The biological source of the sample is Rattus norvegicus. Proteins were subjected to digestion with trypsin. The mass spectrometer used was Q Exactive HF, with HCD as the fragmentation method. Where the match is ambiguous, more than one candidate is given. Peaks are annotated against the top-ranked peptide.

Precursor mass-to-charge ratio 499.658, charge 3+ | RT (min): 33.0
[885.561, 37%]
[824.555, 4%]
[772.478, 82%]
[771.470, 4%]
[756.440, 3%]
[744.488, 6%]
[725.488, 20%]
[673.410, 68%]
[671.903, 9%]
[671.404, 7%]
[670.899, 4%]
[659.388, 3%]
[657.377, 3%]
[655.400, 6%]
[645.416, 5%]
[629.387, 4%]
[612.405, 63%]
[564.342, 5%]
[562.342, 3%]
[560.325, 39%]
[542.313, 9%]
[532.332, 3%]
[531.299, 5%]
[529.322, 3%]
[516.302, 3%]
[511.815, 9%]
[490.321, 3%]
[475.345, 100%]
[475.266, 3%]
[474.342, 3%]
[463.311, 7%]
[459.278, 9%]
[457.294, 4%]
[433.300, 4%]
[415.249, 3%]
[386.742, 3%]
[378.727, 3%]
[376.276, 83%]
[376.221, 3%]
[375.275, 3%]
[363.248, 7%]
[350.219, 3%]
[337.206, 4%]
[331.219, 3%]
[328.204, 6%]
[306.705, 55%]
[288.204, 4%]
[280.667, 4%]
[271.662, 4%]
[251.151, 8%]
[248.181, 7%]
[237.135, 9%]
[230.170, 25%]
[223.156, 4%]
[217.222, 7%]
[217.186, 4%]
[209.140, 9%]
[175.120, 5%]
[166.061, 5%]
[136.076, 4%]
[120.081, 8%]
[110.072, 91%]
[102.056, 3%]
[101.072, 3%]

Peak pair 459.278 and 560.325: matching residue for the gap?
The separation is 101.047, consistent with threonine (T) at residue mass 101.048.

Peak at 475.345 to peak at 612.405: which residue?
The gap is 137.060, which matches histidine (H), residue mass 137.059.

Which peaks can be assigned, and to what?
y1 +K[TMT6plex]	376.28
y2 +V	475.35
y3 +H	612.41
y3^2+	306.71
y4 +I	725.49
y4^2+	363.25
y5 +V	824.56
b1 +[TMT6plex]-T	331.22
b2 +Q	459.28
b3 +T	560.33
b4 +L	673.41
b5 +V	772.48
b6 +I	885.56
b7^2+ +H	511.82
b3-H2O	542.31
b4-H2O	655.40
a3	532.33
a4	645.42
a5	744.49
int HV-CO	209.14
int IH-CO	223.16
int HV	237.14
int IH	251.15
int VIH	350.22
imm Q	101.07
imm H	110.07
whole tag	230.17

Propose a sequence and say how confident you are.
[TMT6plex]-TQTLVIHVK[TMT6plex], probability 0.99

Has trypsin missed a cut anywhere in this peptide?
None were missed.

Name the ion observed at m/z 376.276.
The annotation at m/z 376.276 is y1, which stands for the last residue (K), charge 1+.

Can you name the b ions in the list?
b1, b2, b3, b4, b5, b6 and b7.

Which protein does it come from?
Synaptotagmin-like protein 4 (Sytl4, Q8VHQ7), residues 371 to 379.